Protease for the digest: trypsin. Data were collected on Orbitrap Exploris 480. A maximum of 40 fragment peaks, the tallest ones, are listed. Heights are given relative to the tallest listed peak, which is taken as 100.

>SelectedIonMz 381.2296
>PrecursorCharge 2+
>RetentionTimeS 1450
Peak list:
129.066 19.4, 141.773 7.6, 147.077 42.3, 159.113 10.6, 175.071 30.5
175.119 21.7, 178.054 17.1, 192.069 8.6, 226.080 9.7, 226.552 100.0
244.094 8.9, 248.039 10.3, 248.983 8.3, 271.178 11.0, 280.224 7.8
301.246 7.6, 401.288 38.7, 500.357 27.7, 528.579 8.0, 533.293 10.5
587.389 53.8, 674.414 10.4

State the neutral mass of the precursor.
760.445 Da [(m/z − 1.00728) × 2].

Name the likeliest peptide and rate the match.
SSSVILR
Conf.: 0.99

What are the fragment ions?
mz,ion
587.389,y5
147.077,a2
401.288,y3
175.071,b2
500.357,y4
175.119,y1
271.178,y2-NH3
244.094,b3-H2O

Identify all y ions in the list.
y1, y3, y4 and y5.

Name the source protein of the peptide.
Uncharacterized protein (SAMN02745226_00394, A0A1M7S0B1), residues 224 to 230; the same sequence is also encoded elsewhere (other genes: 1).